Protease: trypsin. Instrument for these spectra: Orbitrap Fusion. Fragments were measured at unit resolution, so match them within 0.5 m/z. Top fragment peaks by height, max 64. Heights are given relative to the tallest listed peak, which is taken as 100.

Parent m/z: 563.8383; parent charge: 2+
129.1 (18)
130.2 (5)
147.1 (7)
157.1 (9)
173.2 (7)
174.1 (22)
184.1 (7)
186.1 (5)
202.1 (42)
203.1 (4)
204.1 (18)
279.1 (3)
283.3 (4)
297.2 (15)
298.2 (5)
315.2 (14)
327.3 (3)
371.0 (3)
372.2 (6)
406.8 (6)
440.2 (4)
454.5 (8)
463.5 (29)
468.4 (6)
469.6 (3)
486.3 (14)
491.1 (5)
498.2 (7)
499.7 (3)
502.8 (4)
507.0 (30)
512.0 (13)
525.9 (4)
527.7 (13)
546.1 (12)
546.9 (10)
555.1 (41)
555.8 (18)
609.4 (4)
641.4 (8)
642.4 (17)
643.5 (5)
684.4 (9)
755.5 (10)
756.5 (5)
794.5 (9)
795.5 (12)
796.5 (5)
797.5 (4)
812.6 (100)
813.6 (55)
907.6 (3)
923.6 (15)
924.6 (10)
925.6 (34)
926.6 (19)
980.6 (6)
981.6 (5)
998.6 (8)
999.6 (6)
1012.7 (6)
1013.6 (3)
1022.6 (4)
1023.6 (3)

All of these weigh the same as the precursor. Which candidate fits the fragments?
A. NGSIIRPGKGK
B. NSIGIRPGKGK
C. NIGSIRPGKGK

Choice B, NSIGIRPGKGK. Matching b and y ions: 13 for A, 19 for B and 13 for C.

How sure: high, 99%
Peak assignments: y1-18 (129.1); y1 (147.1); a2 (174.1); b2-18 (184.1); y2-18 (186.1); b2 (202.1); y2 (204.1); b3-18 (297.2); b3 (315.2); y8(2+) (406.8); y9(2+) (463.5); y5 (486.3); y10(2+) (507.0); p-18(2+) (555.1); b6 (641.4); y6 (642.4); y6 iso1 (643.5); y7 (755.5); y7 iso1 (756.5); y8-18 (794.5); b8 (795.5); b8 iso1 (796.5); y8 (812.6); y8 iso1 (813.6); y9-18 (907.6); b9 (923.6); b9 iso1 (924.6); y9 (925.6); y9 iso1 (926.6); b10 (980.6); y10 (1012.7); y10 iso1 (1013.6)